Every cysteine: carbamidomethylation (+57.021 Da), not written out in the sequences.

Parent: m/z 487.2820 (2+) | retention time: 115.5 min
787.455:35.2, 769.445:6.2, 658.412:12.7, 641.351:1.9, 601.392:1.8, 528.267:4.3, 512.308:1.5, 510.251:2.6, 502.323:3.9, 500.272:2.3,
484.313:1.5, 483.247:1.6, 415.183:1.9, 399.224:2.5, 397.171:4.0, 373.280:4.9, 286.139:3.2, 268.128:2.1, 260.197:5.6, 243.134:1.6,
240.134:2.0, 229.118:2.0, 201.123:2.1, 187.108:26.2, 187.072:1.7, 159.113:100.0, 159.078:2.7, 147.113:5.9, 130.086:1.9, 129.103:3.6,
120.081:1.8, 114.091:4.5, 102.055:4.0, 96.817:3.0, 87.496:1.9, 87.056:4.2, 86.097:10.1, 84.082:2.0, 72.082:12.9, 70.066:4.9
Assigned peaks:
  159.113 a2
  787.455 y7
  187.108 b2
  72.082 immonium V
  658.412 y6
  86.097 immonium L/I
  769.445 y7-H2O
  147.113 y1
  260.197 y2
  373.280 y3
  102.055 immonium E
  502.323 y4
  129.103 y1-H2O
  286.139 internal VEG
  159.078 internal EG-CO
  399.224 internal GVEL
  201.123 internal VE-CO
  268.128 internal VEG-H2O
  84.082 immonium K-NH3
  229.118 internal VE
  415.183 internal EGVE
  130.086 y1-NH3
  601.392 y5
  187.072 internal EG
  243.134 internal EL
  484.313 y4-H2O
Putative peptide: SVEGVELLK
Certainty: 99%
Chemical formula: C43H76N10O15; Precursor mass error: +0.3 ppm; Bond coverage: 7 of 8; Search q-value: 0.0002; Order taken from the database: S1-V2

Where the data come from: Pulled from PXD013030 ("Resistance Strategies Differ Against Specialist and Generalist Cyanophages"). Conditions of this sample: organism: Synechococcus; treatment: uninfected. Enzyme: trypsin. Instrument: Q Exactive (fragmentation by HCD).